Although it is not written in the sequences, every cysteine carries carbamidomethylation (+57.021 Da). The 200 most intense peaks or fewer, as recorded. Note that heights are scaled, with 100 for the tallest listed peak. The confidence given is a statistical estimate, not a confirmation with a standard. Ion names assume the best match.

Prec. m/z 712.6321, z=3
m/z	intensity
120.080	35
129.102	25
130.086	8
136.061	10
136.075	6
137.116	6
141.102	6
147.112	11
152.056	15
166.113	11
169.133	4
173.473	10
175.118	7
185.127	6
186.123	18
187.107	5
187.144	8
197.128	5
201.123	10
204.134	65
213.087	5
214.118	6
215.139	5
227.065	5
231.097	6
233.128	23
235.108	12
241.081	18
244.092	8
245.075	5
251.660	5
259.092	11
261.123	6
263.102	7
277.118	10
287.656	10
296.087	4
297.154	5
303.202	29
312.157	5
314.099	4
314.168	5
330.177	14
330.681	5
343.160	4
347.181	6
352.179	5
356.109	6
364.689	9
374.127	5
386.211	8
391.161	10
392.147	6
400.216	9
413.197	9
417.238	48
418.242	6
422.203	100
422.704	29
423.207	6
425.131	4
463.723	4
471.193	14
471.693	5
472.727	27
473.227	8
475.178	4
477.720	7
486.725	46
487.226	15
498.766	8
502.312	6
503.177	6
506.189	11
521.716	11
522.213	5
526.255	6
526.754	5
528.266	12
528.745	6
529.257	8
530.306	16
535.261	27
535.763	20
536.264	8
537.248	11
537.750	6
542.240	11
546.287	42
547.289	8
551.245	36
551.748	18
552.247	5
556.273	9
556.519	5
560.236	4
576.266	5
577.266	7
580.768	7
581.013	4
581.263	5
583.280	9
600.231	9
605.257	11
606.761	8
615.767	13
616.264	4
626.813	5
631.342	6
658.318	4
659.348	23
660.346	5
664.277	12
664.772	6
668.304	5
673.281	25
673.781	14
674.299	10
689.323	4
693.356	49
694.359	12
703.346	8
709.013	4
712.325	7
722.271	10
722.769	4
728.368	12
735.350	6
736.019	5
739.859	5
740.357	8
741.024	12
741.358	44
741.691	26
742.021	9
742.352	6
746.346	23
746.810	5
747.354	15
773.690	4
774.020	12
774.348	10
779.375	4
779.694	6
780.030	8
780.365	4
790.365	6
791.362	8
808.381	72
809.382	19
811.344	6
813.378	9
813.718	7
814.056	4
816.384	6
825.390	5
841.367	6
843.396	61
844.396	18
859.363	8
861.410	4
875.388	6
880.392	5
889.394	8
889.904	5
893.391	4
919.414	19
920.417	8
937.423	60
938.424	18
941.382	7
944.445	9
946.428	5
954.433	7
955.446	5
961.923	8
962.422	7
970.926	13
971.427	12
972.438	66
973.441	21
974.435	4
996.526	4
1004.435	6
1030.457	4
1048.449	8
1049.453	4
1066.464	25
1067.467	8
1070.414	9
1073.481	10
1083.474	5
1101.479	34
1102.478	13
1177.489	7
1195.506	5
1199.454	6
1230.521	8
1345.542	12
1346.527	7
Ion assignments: 147.112 -> y1, 204.134 -> y2, 303.202 -> y3, 546.287 -> y5, 693.356 -> y6, 347.181 -> y6++, 808.381 -> y7, 937.423 -> y8, 1066.464 -> y9, 1195.506 -> y10, 261.123 -> b2, 530.306 -> b4, 659.348 -> b5, 330.177 -> b5++, 941.382 -> b7, 471.193 -> b7++, 1070.414 -> b8, 1199.454 -> b9, 600.231 -> b9++, 722.271 -> b11++, 129.102 -> y1-H2O, 130.086 -> y1-NH3, 186.123 -> y2-H2O, 187.107 -> y2-NH3, 400.216 -> y4-NH3, 529.257 -> y5-NH3, 790.365 -> y7-H2O, 791.362 -> y7-NH3, 919.414 -> y8-H2O, 1048.449 -> y9-H2O, 1177.489 -> y10-H2O, 889.394 -> y15-H3PO4++, 970.926 -> y16-H3PO4++, 728.368 -> b6-H3PO4, 364.689 -> b6-H3PO4++, 843.396 -> b7-H3PO4, 422.203 -> b7-H3PO4++, 972.438 -> b8-H3PO4, 486.725 -> b8-H3PO4++, 1101.479 -> b9-H3PO4, 551.245 -> b9-H3PO4++, 1230.521 -> b10-H3PO4, 615.767 -> b10-H3PO4++, 1345.542 -> b11-H3PO4, 673.281 -> b11-H3PO4++, 746.810 -> b12-H3PO4++, 811.344 -> b13-H3PO4++, 233.128 -> a2, 502.312 -> a4, 214.118 -> NV internal, 227.065 -> DE-H2O internal, 231.097 -> EE-CO internal, 235.108 -> DF-CO internal, 241.081 -> EE-H2O internal, 244.092 -> EN internal, 245.075 -> DE internal, 259.092 -> EE internal, 263.102 -> DF internal, 277.118 -> FE internal, 343.160 -> ENV internal, 391.161 -> FEN internal, 392.147 -> EDF internal, 506.189 -> DFEN internal, 120.080 -> imm F, 136.075 -> imm Y, 330.681 -> b5++ isotope, 422.704 -> b7-H3PO4++ isotope, 423.207 -> b7-H3PO4++ 2nd isotope, 471.693 -> b7++ isotope, 487.226 -> b8-H3PO4++ isotope, 547.289 -> y5 isotope, 551.748 -> b9-H3PO4++ isotope, 552.247 -> b9-H3PO4++ 2nd isotope, 616.264 -> b10-H3PO4++ isotope, 660.346 -> b5 isotope, 673.781 -> b11-H3PO4++ isotope, 694.359 -> y6 isotope, 722.769 -> b11++ isotope, 809.382 -> y7 isotope, 844.396 -> b7-H3PO4 isotope, 889.904 -> y15-H3PO4++ isotope, 920.417 -> y8-H2O isotope, 938.424 -> y8 isotope, 971.427 -> y16-H3PO4++ isotope, 973.441 -> b8-H3PO4 isotope, 974.435 -> b8-H3PO4 2nd isotope, 1049.453 -> y9-H2O isotope, 1067.467 -> y9 isotope, 1102.478 -> b9-H3PO4 isotope, 1346.527 -> b11-H3PO4 isotope
Match: PYRIES(+79.97)DEEEDFENVGK
Conf.: firm, 99%
Mods: phosphorylation on S6
Calculated mass: 2134.8732 Da
Share of listed intensity explained: 62%
Source protein: Remodeling and spacing factor 1 (RSF1, Q96T23)
Location: 1340-1356
Measured neutral mass: 2134.874 Da
Order taken from the database: P1-Y2, R3-I4, S6-D7, E13-N14

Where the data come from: Organism(s): Homo sapiens. The spectra were recorded on Orbitrap Fusion.